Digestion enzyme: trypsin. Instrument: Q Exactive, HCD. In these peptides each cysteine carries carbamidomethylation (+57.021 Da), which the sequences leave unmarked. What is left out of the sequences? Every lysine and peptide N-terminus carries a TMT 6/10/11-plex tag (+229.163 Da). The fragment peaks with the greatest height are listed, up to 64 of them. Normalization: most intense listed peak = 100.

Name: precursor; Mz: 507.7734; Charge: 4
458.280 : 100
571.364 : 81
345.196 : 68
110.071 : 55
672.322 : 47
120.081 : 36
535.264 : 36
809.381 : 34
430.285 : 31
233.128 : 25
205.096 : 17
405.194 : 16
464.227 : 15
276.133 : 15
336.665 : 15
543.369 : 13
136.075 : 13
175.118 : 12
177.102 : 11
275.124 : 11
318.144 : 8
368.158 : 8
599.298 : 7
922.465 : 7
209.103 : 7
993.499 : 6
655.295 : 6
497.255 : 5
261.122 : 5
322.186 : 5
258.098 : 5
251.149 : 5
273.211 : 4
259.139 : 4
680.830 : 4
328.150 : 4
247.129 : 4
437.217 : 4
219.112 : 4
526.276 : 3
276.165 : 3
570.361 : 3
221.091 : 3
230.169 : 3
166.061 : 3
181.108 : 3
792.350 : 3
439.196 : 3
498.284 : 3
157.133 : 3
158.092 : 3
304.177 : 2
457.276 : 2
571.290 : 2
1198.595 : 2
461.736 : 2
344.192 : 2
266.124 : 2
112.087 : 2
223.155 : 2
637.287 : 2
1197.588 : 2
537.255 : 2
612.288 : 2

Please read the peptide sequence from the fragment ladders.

The precursor ion (m/z 507.7734, charge 4+) has a neutral mass of 2027.064 Da.

Stepping through the y ions from the C-terminus, beginning from water plus a proton (19.018):
y1 175.118: +156.100 = R
y2 276.165: +101.047 = T
y4 464.227: +188.062 = possibly G + M, or S + T
y5 535.264: +71.037 = A
y6 672.322: +137.058 = H
y7 809.381: +137.059 = H
y8 922.465: +113.084 = L/I
y9 993.499: +71.034 = A
y11 1197.588: +204.089 = possibly F + G
Last y ion to whole peptide (MH+): 830.48 = an unassigned stretch

b series, read from the N-terminus, beginning at a proton (1.007):
b1 345.196: +344.189 = D with the terminal +229.16
b2 458.280: +113.084 = L/I
b3 571.364: +113.084 = L/I

Between the cleavages of b 571.364 and y 1197.588, by the precursor mass: 260.13 = possibly L/I + M(+15.99), or P + Y

Combined: DLL<gap 260.13><gap 204.089>ALHHA<gap 188.062>TR. These steps give only the mass of each gap. Read L as L or I.

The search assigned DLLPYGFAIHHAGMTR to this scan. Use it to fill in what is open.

260.13 = PY (calculated 260.116)
204.089 = GF (calculated 204.090)
188.062 = GM (calculated 188.062)
Whole peptide: calculated 2027.061 Da, measured 2027.064.

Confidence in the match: very strong, 99%
Peak assignments: 110.071 = imm(H), 112.087 = imm(R-NH3), 120.081 = imm(F), 136.075 = imm(Y), 158.092 = y1-NH3, 175.118 = y1, 177.102 = internal GF-CO, 181.108 = internal HA-CO, 205.096 = internal GF, 209.103 = internal HA, 219.112 = internal FA, 221.091 = internal YG, 223.155 = internal IH-CO, 230.169 = tag ion, 233.128 = internal PY-CO, 247.129 = internal HH-CO, 251.149 = internal IH, 259.139 = y2-NH3, 261.122 = internal PY, 266.124 = internal HAG, 275.124 = internal HH, 276.133 = internal GFA, 276.165 = y2, 318.144 = internal PYG, 322.186 = internal AIH, 328.150 = y6-NH3^2, 336.665 = y6^2, 345.196 = b1, 368.158 = internal YGF, 405.194 = y7^2, 430.285 = a2, 439.196 = internal YGFA, 458.280 = b2, 461.736 = y8^2, 464.227 = y4, 497.255 = y9^2, 535.264 = y5, 543.369 = a3, 571.364 = b3, 599.298 = y11^2, 655.295 = y6-NH3, 672.322 = y6, 680.830 = y12^2, 792.350 = y7-NH3, 809.381 = y7, 922.465 = y8, 993.499 = y9, 1197.588 = y11, 1198.595 = y11 13C